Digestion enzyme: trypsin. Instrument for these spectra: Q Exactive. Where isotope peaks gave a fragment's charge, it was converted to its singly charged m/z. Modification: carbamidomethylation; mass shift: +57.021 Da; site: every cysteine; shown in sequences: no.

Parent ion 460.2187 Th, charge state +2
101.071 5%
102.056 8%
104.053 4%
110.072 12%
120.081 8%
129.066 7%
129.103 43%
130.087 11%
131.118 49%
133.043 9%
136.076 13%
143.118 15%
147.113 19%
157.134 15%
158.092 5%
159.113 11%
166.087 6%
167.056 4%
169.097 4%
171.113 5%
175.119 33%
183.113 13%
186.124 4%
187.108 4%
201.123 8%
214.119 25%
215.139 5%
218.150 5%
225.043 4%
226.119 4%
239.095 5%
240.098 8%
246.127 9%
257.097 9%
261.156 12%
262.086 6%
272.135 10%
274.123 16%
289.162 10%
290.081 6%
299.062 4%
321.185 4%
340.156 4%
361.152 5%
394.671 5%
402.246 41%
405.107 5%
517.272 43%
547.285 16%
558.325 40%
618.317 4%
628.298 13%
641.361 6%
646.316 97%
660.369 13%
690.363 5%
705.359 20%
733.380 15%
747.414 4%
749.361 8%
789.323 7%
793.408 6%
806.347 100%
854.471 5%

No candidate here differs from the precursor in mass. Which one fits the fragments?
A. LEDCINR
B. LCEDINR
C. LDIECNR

Answer: B (LCEDINR). Matched b and y ions stand at 4 for A, 7 for B and 3 for C.

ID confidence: 99%
Peak labels: imm(E) (102.056) | imm(C(cam)) (133.043) | y1-NH3 (158.092) | y1 (175.119) | a2 (246.127) | internal CE-CO (262.086) | y2-NH3 (272.135) | b2 (274.123) | y2 (289.162) | internal CE (290.081) | y6-H2O^2+ (394.671) | y3 (402.246) | internal CED (405.107) | y4 (517.272) | y5 (646.316) | y6-NH3 (789.323) | y6 (806.347)